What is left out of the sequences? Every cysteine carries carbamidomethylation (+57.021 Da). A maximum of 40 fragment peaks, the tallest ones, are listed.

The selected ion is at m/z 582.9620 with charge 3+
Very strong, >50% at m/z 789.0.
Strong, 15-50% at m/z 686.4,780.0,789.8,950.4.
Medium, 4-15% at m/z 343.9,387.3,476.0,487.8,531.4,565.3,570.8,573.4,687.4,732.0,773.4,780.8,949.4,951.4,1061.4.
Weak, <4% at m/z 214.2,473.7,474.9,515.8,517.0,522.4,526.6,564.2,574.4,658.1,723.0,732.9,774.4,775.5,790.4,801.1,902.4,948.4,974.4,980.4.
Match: GINFHFEESPLSIEK (prob. 99%)
Elemental formula: C80H119N19O25 | Monoisotopic mass: 1745.8625 Da | Bonds covered: 5 of 14 | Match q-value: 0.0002 | Precursor neutral mass: 1745.864 Da
Annotation: 343.9 (y6²⁺); 387.3 (y7²⁺); 487.8 (b8²⁺); 531.4 (b9²⁺); 570.8 (b10-H2O²⁺); 686.4 (y6); 687.4 (y6 M+1); 732.0 (y12²⁺); 773.4 (y7); 774.4 (y7 M+1); 780.0 (y13-H2O²⁺); 789.0 (y13²⁺); 902.4 (y8); 974.4 (b8); 1061.4 (b9)

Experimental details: The sample comes from Ceratopteris richardii. Sample details: run type: fraction series; material: frond extract; extract: native extract, size exclusion chromatography. Proteins were proteolysed with trypsin. Tandem mass spectra were obtained on Orbitrap Fusion. Fragment tolerance: 0.5 m/z.